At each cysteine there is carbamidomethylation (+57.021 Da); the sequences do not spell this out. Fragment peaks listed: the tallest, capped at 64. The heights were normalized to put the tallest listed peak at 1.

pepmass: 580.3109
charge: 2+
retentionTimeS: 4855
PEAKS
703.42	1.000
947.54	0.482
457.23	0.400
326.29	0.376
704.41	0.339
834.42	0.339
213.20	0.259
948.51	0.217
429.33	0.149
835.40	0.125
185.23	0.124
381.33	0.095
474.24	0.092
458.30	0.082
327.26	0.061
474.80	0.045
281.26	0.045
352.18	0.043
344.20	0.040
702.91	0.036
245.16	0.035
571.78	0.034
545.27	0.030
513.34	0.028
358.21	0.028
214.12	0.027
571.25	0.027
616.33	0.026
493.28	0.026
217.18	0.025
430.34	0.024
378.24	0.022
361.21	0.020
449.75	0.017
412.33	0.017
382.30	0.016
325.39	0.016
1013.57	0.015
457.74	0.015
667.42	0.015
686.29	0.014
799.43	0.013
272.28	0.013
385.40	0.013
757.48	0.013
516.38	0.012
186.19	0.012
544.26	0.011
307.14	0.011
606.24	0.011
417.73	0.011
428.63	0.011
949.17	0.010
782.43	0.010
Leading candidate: VLLMPIDACK
Certainty: secure, 99%
Other possibilities: none
PTMs: only the fixed ones; Monoisotopic mass: 1158.6141 Da; Mass error: -5.9 ppm; Share of listed intensity explained: 82%; Cleavages seen: 7 of 9; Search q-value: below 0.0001; Order taken from the database: V1-L2, P5-I6
Labelled peaks:
703.42 y6
947.54 y8
457.23 b4
326.29 b3
704.41 y6 13C
834.42 y7
213.20 b2
948.51 y8 13C
429.33 a4
835.40 y7 13C
185.23 a2
474.24 y8^2
352.18 y6^2
571.25 prec-18^2
493.28 y4
378.24 y3
361.21 y3-17
1013.57 b9
667.42 b6
307.14 y2

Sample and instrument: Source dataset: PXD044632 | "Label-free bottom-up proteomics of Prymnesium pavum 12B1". The sample originates from Prymnesium parvum. The sample: strain: 12B1; material: lyophilized cell pellet; extract: tryptic peptides (urea/SDS lysate). The digest was prepared with trypsin. Precursors were fragmented using CID; instrument: Orbitrap Fusion. Low-resolution MS/MS; allow 0.5 m/z on fragment masses.